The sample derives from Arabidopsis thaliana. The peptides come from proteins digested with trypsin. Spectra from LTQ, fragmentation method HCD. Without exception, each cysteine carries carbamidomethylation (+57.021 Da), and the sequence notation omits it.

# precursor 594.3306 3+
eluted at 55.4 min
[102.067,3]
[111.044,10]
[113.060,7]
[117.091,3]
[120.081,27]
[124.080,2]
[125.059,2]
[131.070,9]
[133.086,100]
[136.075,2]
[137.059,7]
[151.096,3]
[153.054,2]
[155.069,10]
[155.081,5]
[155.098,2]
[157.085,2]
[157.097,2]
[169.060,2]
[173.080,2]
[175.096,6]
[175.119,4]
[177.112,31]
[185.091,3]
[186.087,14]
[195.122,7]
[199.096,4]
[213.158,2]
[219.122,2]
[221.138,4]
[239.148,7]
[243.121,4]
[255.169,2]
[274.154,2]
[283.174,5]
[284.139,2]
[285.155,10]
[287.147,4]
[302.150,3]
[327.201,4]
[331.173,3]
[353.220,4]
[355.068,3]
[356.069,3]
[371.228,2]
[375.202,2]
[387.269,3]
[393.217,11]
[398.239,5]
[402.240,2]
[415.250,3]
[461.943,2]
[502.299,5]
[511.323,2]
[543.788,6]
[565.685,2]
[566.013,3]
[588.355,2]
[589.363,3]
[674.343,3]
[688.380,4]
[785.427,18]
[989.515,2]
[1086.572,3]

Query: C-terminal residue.
R (arginine).

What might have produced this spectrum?
ANVLLPSPGFPWDLVR (99%)

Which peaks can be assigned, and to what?
120.08 Imm-F | 169.06 b2-17 | 175.12 y1 | 186.09 b2 | 285.16 b3 | 302.15 internal PGF | 327.20 internal NVL | 387.27 y3 | 393.22 y6(2+) | 398.24 b4 | 502.30 y4 | 511.32 b5 | 543.79 y9(2+) | 688.38 y5 | 785.43 y6 | 989.52 y8 | 1086.57 y9

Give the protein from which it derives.
Cystine lyase CORI3 (CORI3, Q9SUR6), residues 125 to 140 (not unique: other genes encoding it, 1).

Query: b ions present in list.
b2, b3, b4 and b5.